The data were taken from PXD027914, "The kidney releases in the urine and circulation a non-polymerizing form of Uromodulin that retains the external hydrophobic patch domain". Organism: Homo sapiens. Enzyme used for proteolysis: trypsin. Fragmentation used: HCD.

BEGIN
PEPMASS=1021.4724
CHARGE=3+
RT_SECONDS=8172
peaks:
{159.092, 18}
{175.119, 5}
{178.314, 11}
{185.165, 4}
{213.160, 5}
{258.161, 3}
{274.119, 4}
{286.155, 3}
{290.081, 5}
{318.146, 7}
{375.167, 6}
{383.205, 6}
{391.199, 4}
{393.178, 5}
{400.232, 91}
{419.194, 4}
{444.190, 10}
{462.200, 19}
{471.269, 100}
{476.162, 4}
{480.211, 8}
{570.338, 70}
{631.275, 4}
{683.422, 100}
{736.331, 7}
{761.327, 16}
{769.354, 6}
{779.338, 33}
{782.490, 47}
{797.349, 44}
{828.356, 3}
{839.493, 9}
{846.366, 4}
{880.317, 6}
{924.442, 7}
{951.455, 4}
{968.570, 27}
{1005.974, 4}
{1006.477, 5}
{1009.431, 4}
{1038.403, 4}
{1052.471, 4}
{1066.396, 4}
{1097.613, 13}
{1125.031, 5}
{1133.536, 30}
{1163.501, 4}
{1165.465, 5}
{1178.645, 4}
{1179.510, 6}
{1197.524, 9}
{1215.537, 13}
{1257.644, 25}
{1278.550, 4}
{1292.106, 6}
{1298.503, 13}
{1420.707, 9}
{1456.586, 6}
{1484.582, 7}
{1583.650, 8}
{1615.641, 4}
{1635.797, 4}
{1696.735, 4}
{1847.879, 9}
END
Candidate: GSFTSPGYPGTYPN(deam)NTYC(cam)EWVLVAPAGR
Conf.: 80%
Other possibilities: GSFTSPGYPGTYPNN(deam)TYC(cam)EWVLVAPAGR (confidence 20%)
The doubt is over which residue is modified.
Source protein: Cubilin (CUBN, O60494)
Protein positions: 3520-3547
Organism: Homo sapiens
Neutral mass: 3061.395 Da
Fragment matches, assuming the first: 175.12 is y1+; 400.23 is y4+; 471.27 is y5+; 570.34 is y6+; 683.42 is y7+; 782.49 is y8+; 968.57 is y9+; 1097.61 is y10+; 1257.64 is y11+; 1420.71 is y12+; 1635.80 is y14+; 1847.88 is y16+; 924.44 is y16++; 1005.97 is y17++; 1133.54 is y20++; 1292.11 is y23++; 393.18 is b4+; 480.21 is b5+; 797.35 is b8+; 1052.47 is b11+; 1215.54 is b12+; 286.16 is y3-NH3+; 383.21 is y4-NH3+; 1125.03 is y20-NH3++; 274.12 is b3-H2O+; 375.17 is b4-H2O+; 462.20 is b5-H2O+; 779.34 is b8-H2O+; 1197.52 is b12-H2O+; 769.35 is a8+; 185.17 is int(VL-CO); 213.16 is int(VL); 290.08 is int(C(cam)E); 318.15 is int(PGY); 419.19 is int(YPGT); 476.16 is int(C(cam)EW); 631.28 is int(PGTYPN(deam)); 159.09 is imm. W; 1006.48 is y17++ M+1